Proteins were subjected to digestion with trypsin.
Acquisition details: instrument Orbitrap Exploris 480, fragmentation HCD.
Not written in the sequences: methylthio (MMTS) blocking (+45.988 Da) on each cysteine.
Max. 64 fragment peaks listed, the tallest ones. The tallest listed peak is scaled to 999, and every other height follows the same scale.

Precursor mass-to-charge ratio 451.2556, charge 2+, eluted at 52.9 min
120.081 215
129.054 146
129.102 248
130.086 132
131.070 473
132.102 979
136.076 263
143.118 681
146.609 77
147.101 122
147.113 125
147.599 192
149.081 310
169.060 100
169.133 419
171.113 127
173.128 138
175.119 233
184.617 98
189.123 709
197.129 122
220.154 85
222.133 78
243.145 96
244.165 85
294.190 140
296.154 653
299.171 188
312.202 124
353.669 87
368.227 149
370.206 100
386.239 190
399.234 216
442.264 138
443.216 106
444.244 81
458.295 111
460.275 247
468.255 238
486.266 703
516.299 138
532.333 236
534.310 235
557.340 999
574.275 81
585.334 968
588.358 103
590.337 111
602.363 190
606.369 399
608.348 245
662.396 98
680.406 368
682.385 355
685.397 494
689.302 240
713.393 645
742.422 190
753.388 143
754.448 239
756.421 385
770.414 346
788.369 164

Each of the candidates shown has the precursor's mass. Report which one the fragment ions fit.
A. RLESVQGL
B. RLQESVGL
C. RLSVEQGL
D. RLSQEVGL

Candidate A. Matching the b and y ions to the spectrum gives 7 for A, 4 for B, 5 for C and 5 for D.

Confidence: confident, 98%
Identified fragments: 132.102 (y1), 171.113 (y2-H2O), 189.123 (y2), 299.171 (y3-H2O), 399.234 (b3), 468.255 (b4-H2O), 486.266 (b4), 557.340 (a5), 585.334 (b5), 685.397 (a6), 713.393 (b6), 742.422 (a7), 753.388 (b7-NH3), 770.414 (b7)